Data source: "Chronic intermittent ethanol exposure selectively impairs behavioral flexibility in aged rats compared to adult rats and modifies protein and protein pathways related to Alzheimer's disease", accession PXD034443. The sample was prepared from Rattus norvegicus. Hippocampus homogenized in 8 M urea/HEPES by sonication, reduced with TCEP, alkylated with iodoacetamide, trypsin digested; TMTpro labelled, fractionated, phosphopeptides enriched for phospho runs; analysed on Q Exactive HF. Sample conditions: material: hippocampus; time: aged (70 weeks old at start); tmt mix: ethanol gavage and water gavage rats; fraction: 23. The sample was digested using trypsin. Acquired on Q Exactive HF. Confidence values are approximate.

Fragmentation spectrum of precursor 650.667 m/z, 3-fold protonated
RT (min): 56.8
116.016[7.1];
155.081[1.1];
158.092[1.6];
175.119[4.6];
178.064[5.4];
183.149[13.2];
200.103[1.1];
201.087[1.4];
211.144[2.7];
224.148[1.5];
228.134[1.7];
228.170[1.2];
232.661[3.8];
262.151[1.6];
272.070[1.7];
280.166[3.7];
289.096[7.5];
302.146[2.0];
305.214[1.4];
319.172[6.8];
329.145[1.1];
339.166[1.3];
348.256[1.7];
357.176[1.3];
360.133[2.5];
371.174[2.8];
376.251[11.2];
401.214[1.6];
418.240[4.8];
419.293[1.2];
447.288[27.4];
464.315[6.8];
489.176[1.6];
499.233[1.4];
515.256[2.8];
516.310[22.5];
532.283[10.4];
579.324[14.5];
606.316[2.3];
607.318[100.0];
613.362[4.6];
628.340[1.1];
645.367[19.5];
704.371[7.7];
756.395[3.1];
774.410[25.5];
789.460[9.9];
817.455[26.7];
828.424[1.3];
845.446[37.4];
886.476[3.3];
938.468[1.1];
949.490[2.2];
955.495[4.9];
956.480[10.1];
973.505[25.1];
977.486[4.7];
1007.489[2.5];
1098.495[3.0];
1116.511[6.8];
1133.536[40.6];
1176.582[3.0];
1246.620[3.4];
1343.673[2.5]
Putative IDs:
#1 [TMTpro]-AAC[Carbamidomethyl]PLC[Carbamidomethyl]QAELNVGSR (confidence 99%)
Elemental formula: C74[13C]7H137N23[15N]2O26S2; Matched intensity: 87%; Backbone bonds with an ion: 14 of 14; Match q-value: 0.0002; Source protein: Protein bassoon (Bsn, O88778); Precursor neutral mass: 1948.979 Da
Ion assignments: 175.119 -> y1, 262.151 -> y2, 319.172 -> y3, 418.240 -> y4, 532.283 -> y5, 645.367 -> y6, 774.410 -> y7, 845.446 -> y8, 973.505 -> y9, 1133.536 -> y10, 1246.620 -> y11, 1343.673 -> y12, 376.251 -> b1, 447.288 -> b2, 607.318 -> b3, 704.371 -> b4, 817.455 -> b5, 977.486 -> b6, 1176.582 -> b8, 158.092 -> y1-NH3, 302.146 -> y3-NH3, 401.214 -> y4-NH3, 515.256 -> y5-NH3, 628.340 -> y6-NH3, 756.395 -> y7-H2O, 828.424 -> y8-NH3, 955.495 -> y9-H2O, 956.480 -> y9-NH3, 1116.511 -> y10-NH3, 348.256 -> a1, 419.293 -> a2, 579.324 -> a3, 789.460 -> a5, 949.490 -> a6, 183.149 -> PL-CO internal, 200.103 -> QA internal, 201.087 -> AE internal, 211.144 -> PL internal, 228.134 -> LN internal, 289.096 -> C[Carbamidomethyl]Q internal, 329.145 -> QAE internal, 339.166 -> ELN-H2O internal, 357.176 -> ELN internal, 360.133 -> C[Carbamidomethyl]QA internal, 371.174 -> C[Carbamidomethyl]PL internal, 489.176 -> C[Carbamidomethyl]QAE internal, 499.233 -> PLC[Carbamidomethyl]Q internal, 305.214 -> intact tag